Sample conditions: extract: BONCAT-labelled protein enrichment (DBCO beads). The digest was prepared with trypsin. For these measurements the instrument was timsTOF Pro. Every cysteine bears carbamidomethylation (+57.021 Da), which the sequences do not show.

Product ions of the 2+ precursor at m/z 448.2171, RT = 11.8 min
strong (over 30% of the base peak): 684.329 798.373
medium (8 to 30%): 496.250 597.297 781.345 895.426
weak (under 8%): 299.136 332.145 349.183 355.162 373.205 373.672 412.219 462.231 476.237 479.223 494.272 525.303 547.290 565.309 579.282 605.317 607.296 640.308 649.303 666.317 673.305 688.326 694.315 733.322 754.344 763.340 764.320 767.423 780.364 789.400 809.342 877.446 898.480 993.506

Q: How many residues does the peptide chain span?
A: It has 8 residues.

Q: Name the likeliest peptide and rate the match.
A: PNSTFSSR (0.99)

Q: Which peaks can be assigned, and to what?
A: b3 299.136, y3 349.183, y4-NH3 479.223, y4 496.250, y5-H2O 579.282, y5 597.297, y6-H2O 666.317, y6 684.329, y7-H2O 780.364, y7-NH3 781.345, y7 798.373, precursor 895.426

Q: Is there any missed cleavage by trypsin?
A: Missed sites: 0.